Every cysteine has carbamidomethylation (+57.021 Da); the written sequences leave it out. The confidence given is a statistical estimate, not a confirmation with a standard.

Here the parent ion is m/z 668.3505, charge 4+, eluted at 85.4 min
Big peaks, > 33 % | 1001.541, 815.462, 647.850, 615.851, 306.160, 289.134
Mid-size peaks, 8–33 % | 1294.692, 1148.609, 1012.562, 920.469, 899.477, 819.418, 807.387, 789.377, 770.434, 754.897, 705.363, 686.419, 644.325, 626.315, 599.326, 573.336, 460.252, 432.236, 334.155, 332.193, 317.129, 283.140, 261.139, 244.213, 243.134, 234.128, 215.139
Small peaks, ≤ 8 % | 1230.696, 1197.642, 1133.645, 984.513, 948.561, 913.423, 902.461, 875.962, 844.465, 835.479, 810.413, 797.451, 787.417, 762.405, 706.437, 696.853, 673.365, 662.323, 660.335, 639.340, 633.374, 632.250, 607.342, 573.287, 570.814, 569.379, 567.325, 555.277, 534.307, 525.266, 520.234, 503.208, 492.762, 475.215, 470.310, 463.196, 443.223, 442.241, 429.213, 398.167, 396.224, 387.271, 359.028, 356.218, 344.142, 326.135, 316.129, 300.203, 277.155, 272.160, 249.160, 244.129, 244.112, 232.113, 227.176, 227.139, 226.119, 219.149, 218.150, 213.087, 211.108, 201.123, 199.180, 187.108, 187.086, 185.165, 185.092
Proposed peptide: SALETAAYLLEVDPGQLEHVM(ox)LVR (99%)
Modifications: oxidation on M21
Chemical formula: C118H192N30O38S
Theoretical neutral mass: 2669.3735 Da
Mass error: -0.2 ppm
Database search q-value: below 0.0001
Taxon: Entamoeba histolytica
Residues whose order the peaks leave open: S1-L3, E4-A6, L22-R24
Matched peaks: y11 2+ (647.850) | y11-CH4SO 2+ (615.851) | y11 3+ (432.236) | y12 2+ (705.363) | PGQ internal (283.140) | b7 (644.325) | b8 (807.387) | y6 (770.434) | y8 (1012.562) | y14 2+ (819.418) | y13 2+ (754.897) | y7 (899.477) | b7-H2O (626.315) | y10 2+ (599.326) | b8-H2O (789.377) | y11 (1294.692) | b9 (920.469) | y11-CH4SO (1230.696) | y8-CH4SO (948.561) | y6-CH4SO (706.437) | y15 2+ (875.962) | y12-CH4SO 2+ (673.365) | y7-CH4SO (835.479) | b3 (272.160) | y5 (633.374) | y4 (534.307) | y11-NH3 2+ (639.340) | b9-H2O (902.461) | y10-CH4SO 2+ (567.325) | PGQLE internal (525.266) | y14-H2O 2+ (810.413) | PGQL internal (396.224) | y10 (1197.642) | b6-H2O (555.277) | TAA-H2O internal (226.119) | y14-CH4SO 2+ (787.417) | y4-CH4SO (470.310) | b6 (573.287) | PGQLEH internal (662.323) | y3 (387.271) | LLE internal (356.218) | y5-CH4SO (569.379) | y10-CH4SO (1133.645) | y12-NH3 2+ (696.853) | TAA internal (244.129) | y9 2+ (570.814) | DPGQ internal (398.167)
Probably mixed in: WFWELLQNAK (2+, m/z 667.85): y2 (218.150) | y3 (332.193) | b2 (334.155) | y4 (460.252) | b3 (520.234) | y5 (573.336) | y6 (686.419) | y7 (815.462) | y8 (1001.541) | y9 (1148.609)

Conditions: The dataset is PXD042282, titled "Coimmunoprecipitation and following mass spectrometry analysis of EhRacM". The sample was sourced from Entamoeba histolytica HM-1:IMSS. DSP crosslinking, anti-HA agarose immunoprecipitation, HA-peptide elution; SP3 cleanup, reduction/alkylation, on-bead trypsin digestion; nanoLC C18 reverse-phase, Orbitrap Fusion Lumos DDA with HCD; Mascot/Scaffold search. Sample conditions: strain: HM-1:IMSS; material: trophozoites; genotype: empty vector (pEhEx-HA mock); treatment: DSP crosslinking; medium: BIS medium; extract: anti-HA co-immunoprecipitation eluate. The proteins had been digested by trypsin. Measured on Orbitrap Fusion Lumos.